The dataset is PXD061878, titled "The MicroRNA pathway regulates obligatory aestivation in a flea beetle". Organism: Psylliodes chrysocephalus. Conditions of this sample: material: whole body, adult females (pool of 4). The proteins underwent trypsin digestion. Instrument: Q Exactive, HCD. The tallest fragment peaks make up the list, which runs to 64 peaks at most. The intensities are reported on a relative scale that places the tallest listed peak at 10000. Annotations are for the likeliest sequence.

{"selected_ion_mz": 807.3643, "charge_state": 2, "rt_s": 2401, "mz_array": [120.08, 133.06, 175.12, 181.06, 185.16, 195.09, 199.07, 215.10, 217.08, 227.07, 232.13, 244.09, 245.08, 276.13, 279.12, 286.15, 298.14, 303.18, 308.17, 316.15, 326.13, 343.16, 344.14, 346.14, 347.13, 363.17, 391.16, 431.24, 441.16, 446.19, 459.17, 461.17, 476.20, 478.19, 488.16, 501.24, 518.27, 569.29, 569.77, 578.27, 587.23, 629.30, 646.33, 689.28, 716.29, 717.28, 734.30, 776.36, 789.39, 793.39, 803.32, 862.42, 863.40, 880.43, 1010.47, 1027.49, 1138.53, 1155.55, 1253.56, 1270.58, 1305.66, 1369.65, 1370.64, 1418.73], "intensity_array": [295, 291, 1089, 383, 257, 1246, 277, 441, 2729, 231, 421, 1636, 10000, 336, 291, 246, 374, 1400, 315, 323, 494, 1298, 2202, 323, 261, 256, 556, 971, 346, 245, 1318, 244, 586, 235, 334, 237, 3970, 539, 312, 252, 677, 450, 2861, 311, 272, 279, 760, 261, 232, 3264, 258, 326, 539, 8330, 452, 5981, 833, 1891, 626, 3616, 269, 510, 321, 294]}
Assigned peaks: 175.12 (y1), 303.18 (y2), 431.24 (y3), 518.27 (y4), 646.33 (y5), 793.39 (y6), 880.43 (y7), 1027.49 (y8), 1155.55 (y9), 1270.58 (y10), 1369.65 (y11), 245.08 (b2), 344.14 (b3), 459.17 (b4), 587.23 (b5), 734.30 (b6), 286.15 (y2-NH3), 501.24 (y4-NH3), 629.30 (y5-NH3), 776.36 (y6-NH3), 862.42 (y7-H2O), 863.40 (y7-NH3), 1010.47 (y8-NH3), 1138.53 (y9-NH3), 569.77 (y9-NH3^2+), 1253.56 (y10-NH3), 227.07 (b2-H2O), 326.13 (b3-H2O), 441.16 (b4-H2O), 716.29 (b6-H2O), 717.28 (b6-NH3), 803.32 (b7-H2O), 217.08 (a2), 316.15 (a3), 215.10 (int(VD)), 244.09 (int(DQ)), 276.13 (int(QF)), 343.16 (int(VDQ)), 363.17 (int(QFS)), 391.16 (int(DQF)), 478.19 (int(DQFS)), 120.08 (F immonium)
Peptide: DEVDQFSFQSQQR
Assignment confidence: high
Elemental formula: C68H100N20O26 | Precursor error: +1.4 ppm | Share of listed intensity explained: 89% | Bonds covered: 11 of 12 | Measured neutral mass: 1612.714 Da | Stretches of unproven order: D1-E2